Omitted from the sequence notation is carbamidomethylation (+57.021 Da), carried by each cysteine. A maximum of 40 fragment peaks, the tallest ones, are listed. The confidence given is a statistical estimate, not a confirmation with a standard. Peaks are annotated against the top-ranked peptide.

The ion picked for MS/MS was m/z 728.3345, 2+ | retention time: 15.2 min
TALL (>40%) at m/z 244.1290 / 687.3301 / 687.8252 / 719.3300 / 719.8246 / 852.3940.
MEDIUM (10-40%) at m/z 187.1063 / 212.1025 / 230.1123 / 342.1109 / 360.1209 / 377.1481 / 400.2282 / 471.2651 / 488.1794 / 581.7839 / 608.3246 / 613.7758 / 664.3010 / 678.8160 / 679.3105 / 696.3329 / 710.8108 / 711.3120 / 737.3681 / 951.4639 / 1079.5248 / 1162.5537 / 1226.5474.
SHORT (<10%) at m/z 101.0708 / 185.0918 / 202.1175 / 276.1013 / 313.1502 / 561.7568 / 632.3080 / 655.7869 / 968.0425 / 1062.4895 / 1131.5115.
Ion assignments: y2 +PQ (244.1290) | y3 +R (400.2282) | y4 +A (471.2651) | y5 +H (608.3246) | y6 +E (737.3681) | y7 +D (852.3940) | y8 +V (951.4639) | y9 +Q (1079.5248) | y10 +M[Oxidation] (1226.5474) | y10^2+ (613.7758) | y11^2+ +T (664.3010) | b2 +QT (230.1123) | b3 +M[Oxidation] (377.1481) | y9-NH3 (1062.4895) | y10-CH4SO (1162.5537) | y10-CH4SO^2+ (581.7839) | y11-CH4SO^2+ (632.3080) | y11-NH3^2+ (655.7869) | b2-H2O (212.1025) | b3-CH4SO (313.1502) | b3-NH3 (360.1209) | b4-NH3 (488.1794) | a1 (101.0708) | a2 (202.1175) | prec-CH4SO^2+ (696.3329) | prec-H2O^2+ (719.3300) | prec-NH3^2+ (719.8246) | int M[Oxidation]Q (276.1013)
Match: QTM[Oxidation]QVDEHARPQ
Estimated confidence: high, 99%
Mods: oxidation on M3; Molecular formula: C58H94N20O22S; Calculated mass: 1454.6572 Da; From protein: 3-ketoacyl-CoA thiolase, mitochondrial (ACAA2, P42765); Taxon: Homo sapiens

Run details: Sample origin: Homo sapiens. Ions fragmented via HCD.